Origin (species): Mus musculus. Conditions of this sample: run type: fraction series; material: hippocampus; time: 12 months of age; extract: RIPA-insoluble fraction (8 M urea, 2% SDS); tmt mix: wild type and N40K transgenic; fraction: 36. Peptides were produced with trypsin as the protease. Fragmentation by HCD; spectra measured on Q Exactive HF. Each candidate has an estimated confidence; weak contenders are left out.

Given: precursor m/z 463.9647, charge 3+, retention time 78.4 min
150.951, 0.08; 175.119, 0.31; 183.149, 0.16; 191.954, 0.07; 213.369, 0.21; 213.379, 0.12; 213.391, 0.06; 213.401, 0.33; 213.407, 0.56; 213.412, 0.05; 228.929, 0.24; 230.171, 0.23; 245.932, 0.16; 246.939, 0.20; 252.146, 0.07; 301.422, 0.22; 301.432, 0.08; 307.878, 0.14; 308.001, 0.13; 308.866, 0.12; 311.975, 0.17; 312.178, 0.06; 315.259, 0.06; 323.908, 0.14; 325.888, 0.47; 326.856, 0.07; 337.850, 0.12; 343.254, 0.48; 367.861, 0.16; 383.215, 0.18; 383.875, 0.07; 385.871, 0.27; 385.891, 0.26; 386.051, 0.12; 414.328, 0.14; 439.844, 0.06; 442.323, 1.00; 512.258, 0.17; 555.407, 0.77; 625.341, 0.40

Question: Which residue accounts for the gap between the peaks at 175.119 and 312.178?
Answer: Observed difference: 137.059. Matching residue: histidine (H). Residue mass: 137.059.

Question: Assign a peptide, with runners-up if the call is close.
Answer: [+229.1629]-LVIPILEAHR
Chance of being right: 99%
Lower-ranked matches: -

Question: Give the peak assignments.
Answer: y1 = 175.119, whole tag = 230.171, y2 = 312.178, a1 = 315.259, b1 = 343.254, y3 = 383.215, a2 = 414.328, b2 = 442.323, y4 = 512.258, b3 = 555.407, y5 = 625.341

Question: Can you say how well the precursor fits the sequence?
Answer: The mass error is +1.2 ppm, as the calculated m/z is 463.9642.

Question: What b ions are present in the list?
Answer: b1, b2 and b3.

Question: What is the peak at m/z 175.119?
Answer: That's y1 at m/z 175.119, in other words the last residue (R), charge 1+.